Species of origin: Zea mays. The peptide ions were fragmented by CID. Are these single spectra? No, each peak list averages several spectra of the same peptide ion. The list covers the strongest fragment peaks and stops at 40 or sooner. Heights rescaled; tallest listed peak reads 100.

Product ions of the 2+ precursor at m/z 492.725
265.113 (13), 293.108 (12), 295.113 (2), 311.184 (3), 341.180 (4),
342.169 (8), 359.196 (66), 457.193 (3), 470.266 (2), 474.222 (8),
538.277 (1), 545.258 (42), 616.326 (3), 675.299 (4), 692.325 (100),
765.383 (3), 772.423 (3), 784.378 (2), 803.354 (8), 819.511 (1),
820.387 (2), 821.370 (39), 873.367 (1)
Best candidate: YEFADPSR
Assignment confidence: 0.99
Other candidates: none in contention
Formula: C44H61N11O15
Explained intensity: 92%
What each peak is:
* 692.325 = y6
* 359.196 = y3
* 545.258 = y5
* 821.370 = y7
* 265.113 = a2
* 293.108 = b2
* 803.354 = y7-H2O
* 342.169 = y3-NH3
* 474.222 = y4
* 675.299 = y6-NH3
* 457.193 = y4-NH3